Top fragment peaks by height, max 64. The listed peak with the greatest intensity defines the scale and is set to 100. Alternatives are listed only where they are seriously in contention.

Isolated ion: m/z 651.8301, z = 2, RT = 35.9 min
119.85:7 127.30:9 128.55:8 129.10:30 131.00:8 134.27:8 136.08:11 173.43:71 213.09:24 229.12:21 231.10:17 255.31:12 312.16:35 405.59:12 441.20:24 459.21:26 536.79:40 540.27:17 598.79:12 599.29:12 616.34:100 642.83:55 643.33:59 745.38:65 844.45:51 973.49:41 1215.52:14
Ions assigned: 616.34 is y5, 745.38 is y6 +E, 844.45 is y7 +V, 973.49 is y8 +E, 536.79 is y9^2 +V, 231.10 is b2 +ET, 459.21 is b4 +VE, 129.10 is y1-H2O, 213.09 is b2-H2O, 312.16 is b3-H2O, 441.20 is b4-H2O, 540.27 is b5-H2O, 642.83 is p-H2O^2, 229.12 is int VE, 643.33 is p-H2O^2 isotope
Top candidate: ETVEVEPSREK
P(correct): 99%
Modified residues: none
Monoisotopic mass: 1301.6463 Da
Mass error: -0.5 ppm
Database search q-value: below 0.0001
Protein: ATPase/histidine kinase/DNA gyrase B/HSP90 domain protein (CLOSTASPAR_02336, C0CZA9)
Location: 250-260
Species: [Clostridium] asparagiforme
Measured neutral mass: 1301.646 Da

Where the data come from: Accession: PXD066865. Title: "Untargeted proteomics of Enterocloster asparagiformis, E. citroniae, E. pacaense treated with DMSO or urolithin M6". Conditions of this sample: material: cell lysate; treatment: vehicle (DMSO); time: 4 h. The digest was prepared with trypsin. Instrument | Orbitrap Fusion.